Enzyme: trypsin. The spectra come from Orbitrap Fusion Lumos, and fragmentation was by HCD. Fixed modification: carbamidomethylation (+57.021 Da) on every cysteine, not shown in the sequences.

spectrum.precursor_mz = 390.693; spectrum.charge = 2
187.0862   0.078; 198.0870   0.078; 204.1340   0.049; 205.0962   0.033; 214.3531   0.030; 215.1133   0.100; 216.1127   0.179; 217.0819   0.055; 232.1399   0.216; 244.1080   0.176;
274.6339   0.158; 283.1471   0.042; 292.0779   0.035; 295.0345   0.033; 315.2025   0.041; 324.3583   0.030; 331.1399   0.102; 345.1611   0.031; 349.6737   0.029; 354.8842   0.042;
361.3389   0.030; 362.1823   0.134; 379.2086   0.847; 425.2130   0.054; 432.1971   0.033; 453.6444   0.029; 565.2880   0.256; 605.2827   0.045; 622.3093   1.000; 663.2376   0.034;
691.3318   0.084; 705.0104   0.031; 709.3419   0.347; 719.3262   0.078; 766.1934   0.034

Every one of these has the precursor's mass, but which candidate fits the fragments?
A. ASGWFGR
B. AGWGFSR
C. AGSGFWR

A

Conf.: firm
Peaks accounted for: b3-H2O = 198.0870 | internal FG = 205.0962 | y2-NH3 = 215.1133 | internal GW-CO = 216.1127 | y2 = 232.1399 | internal GW = 244.1080 | y4-NH3^2 = 274.6339 | y4^2 = 283.1471 | internal SGW = 331.1399 | y3-NH3 = 362.1823 | y3 = 379.2086 | y4 = 565.2880 | y5-NH3 = 605.2827 | y5 = 622.3093 | y6-H2O = 691.3318 | y6 = 709.3419